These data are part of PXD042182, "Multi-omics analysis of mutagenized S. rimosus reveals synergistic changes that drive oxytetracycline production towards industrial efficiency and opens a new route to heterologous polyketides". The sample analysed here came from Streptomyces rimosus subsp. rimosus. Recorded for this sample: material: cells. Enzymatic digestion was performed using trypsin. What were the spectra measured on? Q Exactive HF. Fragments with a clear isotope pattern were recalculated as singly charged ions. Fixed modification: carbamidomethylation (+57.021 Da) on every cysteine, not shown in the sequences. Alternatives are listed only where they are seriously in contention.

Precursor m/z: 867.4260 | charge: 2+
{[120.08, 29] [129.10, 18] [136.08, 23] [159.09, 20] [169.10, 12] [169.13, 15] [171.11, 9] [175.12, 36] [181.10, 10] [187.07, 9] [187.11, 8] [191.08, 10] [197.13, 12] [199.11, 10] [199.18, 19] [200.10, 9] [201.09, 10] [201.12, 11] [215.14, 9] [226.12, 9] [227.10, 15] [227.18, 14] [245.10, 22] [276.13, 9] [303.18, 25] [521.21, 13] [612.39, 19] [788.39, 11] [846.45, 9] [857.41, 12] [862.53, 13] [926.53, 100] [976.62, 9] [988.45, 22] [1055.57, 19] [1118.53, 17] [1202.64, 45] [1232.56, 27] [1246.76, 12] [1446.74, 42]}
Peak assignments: 120.08: immonium F, 175.12: y1+, 187.07: b2+, 521.21: int. PM[Oxidation]FE, 926.53: y8+, 1055.57: y9+, 1202.64: y10+, 1446.74: y12+
Candidate peptides:
- GETPM[Oxidation]FEPGLEELLR (0.90)
Formula: C76H120N18O26S | Bonds covered: 6 of 14 | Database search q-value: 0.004 | Source protein: UDP-glucose 6-dehydrogenase (ywqF2, A0ABY3Z6M9) | Species: Streptomyces rimosus | Residues whose order the peaks leave open: G1-E2, P4-M5, P8-L14